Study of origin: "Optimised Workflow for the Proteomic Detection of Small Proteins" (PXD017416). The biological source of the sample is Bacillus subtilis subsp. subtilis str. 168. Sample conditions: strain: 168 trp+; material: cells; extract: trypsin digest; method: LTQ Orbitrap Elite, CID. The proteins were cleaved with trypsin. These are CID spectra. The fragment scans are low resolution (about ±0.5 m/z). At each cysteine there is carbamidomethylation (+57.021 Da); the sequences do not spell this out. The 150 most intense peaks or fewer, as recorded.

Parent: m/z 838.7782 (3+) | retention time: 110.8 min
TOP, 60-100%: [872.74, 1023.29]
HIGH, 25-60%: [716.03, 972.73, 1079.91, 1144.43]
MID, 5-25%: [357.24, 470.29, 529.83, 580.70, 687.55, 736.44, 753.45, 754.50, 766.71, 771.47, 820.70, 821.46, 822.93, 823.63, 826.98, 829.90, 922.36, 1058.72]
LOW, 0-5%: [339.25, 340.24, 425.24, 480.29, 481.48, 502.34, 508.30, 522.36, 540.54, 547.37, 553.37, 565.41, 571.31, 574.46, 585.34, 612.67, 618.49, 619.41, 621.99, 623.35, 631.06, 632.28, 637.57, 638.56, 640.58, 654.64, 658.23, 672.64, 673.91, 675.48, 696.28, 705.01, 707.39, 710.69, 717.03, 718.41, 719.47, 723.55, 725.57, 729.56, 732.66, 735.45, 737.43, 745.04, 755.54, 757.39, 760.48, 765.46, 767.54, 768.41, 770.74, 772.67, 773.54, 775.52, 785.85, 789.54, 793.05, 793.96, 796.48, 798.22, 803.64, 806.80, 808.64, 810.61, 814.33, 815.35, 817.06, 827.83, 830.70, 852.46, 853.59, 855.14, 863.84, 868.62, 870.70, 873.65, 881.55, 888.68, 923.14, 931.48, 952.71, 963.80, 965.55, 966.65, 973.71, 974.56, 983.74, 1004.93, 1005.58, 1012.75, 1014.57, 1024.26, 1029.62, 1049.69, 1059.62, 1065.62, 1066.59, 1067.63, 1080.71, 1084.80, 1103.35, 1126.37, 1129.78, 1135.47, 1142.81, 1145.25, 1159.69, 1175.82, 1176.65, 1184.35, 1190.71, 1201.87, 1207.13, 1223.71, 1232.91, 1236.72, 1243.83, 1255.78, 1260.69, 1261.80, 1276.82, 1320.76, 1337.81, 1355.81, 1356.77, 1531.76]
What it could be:
1. LNEITTVVITGLTTPHCVSTTTR (prob. 0.99)
Formula: C107H184N30O37S; Mass error: -1.3 ppm; Share of listed intensity explained: 59%; Bond coverage: 13 of 22; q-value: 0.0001; Protein's organism: Bacillus subtilis; Residues whose order the peaks leave open: L1-N2, P15-R23
Identified fragments:
b3: 357.24
b4: 470.29
y5-H2O: 547.37
b5-H2O: 553.37
y11++: 631.06
y12++: 687.55
y13++: 716.03
b7-H2O: 753.45
y14++: 766.71
b7: 771.47
y15++: 822.93
y16++: 872.74
y17++: 922.36
y18++: 972.73
b9: 983.74
y19++: 1023.29
y9: 1058.72
y9 13C: 1059.62
y20++: 1079.91
b10: 1084.80
y21++: 1144.43
y10: 1159.69
y11: 1260.69
y11 13C: 1261.80
b13: 1355.81
b13 13C: 1356.77
y14: 1531.76